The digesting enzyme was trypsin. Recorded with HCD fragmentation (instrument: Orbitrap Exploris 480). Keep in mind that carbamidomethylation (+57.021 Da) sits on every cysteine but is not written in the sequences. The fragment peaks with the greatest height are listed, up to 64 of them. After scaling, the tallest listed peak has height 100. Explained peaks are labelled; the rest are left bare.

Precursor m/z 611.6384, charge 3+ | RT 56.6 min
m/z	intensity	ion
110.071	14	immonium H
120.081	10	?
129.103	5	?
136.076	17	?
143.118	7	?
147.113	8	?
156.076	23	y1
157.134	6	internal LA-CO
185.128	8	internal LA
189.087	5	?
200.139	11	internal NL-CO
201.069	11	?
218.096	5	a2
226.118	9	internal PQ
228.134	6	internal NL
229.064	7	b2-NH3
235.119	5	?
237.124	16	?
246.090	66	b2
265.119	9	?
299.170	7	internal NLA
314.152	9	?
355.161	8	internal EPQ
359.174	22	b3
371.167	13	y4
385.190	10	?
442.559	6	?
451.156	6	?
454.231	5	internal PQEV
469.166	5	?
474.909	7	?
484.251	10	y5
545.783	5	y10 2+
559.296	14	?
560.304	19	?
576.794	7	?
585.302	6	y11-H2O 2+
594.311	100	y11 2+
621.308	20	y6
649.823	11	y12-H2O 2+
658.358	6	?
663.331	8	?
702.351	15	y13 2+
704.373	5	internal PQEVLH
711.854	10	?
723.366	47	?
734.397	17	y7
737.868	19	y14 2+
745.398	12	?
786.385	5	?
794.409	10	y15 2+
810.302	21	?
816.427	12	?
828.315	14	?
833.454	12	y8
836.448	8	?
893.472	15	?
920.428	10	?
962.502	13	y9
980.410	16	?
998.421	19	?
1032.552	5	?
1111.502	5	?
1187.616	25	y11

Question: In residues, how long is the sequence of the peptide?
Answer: 17 residues long.

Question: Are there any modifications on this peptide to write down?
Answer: No reportable modification.

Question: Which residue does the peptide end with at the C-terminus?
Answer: That is histidine (H).

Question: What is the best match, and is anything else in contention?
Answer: MNLASEPQEVLHIGSAH
Chance of being right: 99%
Alternatives: nothing close

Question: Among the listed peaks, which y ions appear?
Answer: y1, y4, y5, y6, y7, y8, y9, y10, y11, y13, y14 and y15.

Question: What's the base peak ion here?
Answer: The ion at m/z 594.311 is y11 2+, corresponding to the last 11 residues (PQEVLHIGSAH), charge 2+.

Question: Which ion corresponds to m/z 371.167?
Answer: The peak at m/z 371.167 comes from y4, that is, the last 4 residues (GSAH), charge 1+.

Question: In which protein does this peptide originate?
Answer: PDZ and LIM domain protein 1 (PDLIM1, O00151), residues 104 to 120.